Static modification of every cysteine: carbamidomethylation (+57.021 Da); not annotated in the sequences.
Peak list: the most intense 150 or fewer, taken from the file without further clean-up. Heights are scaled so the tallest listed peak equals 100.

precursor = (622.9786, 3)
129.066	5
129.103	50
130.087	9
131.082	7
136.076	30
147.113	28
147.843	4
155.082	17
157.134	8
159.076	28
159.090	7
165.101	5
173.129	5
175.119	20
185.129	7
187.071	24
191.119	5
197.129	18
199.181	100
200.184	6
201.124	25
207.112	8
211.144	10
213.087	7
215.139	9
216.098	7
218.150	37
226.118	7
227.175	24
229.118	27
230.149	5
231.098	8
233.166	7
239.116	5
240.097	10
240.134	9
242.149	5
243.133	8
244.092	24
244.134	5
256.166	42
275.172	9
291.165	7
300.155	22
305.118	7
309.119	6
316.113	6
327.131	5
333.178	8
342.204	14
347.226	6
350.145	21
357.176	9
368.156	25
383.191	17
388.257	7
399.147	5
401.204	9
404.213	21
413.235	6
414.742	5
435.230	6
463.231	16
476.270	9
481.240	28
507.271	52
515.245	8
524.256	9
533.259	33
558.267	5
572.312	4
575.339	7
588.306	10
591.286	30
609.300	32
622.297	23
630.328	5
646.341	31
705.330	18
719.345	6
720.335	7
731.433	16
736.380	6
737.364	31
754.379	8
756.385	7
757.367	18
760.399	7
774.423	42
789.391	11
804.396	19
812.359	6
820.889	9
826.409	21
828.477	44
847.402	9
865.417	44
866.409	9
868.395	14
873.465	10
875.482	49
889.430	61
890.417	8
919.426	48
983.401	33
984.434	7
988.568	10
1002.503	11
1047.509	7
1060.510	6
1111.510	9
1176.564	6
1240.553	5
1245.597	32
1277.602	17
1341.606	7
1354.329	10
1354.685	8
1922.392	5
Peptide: ETHLQQQIDQLEADAK
Conf.: confident
Mods: none; Formula: C78H127N23O30; Theoretical neutral mass: 1865.9119 Da; Explained intensity: 36%; Cleavages seen: 13 of 15; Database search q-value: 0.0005; From protein: Vacuolar-sorting protein SNF7 (BJF96_g2687, A0A2J8FGM3); Measured neutral mass: 1865.914 Da
Ion assignments: [(147.113, "y1+ +K"), (218.150, "y2+ +A"), (333.178, "y3+ +D"), (404.213, "y4+ +A"), (533.259, "y5+ +E"), (646.341, "y6+ +L"), (889.430, "y8+ +DQ"), (1002.503, "y9+ +I"), (231.098, "b2+ +ET"), (368.156, "b3+ +H"), (481.240, "b4+ +L"), (609.300, "b5+ +Q"), (737.364, "b6+ +Q"), (865.417, "b7+ +Q"), (129.103, "y1-H2O+"), (130.087, "y1-NH3+"), (201.124, "y2-NH3+"), (515.245, "y5-H2O+"), (756.385, "y7-H2O+"), (757.367, "y7-NH3+"), (213.087, "b2-H2O+"), (350.145, "b3-H2O+"), (463.231, "b4-H2O+"), (591.286, "b5-H2O+"), (719.345, "b6-H2O+"), (720.335, "b6-NH3+"), (847.402, "b7-H2O+"), (316.113, "internal-EAD"), (357.176, "internal-QID"), (507.271, "internal-HLQQ")]

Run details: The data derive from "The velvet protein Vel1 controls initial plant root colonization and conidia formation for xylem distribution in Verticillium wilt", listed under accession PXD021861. Source species: Verticillium dahliae JR2. Recorded for this sample: strain: JR2; material: mycelium; medium: potato dextrose medium; time: 72 h growth; extract: GFP-Trap affinity pull-down. Proteolysis was carried out with trypsin. For these measurements the instrument was Q Exactive HF. These are deconvoluted peaks, so an ion of higher charge, the precursor included, can appear at its 1+ m/z.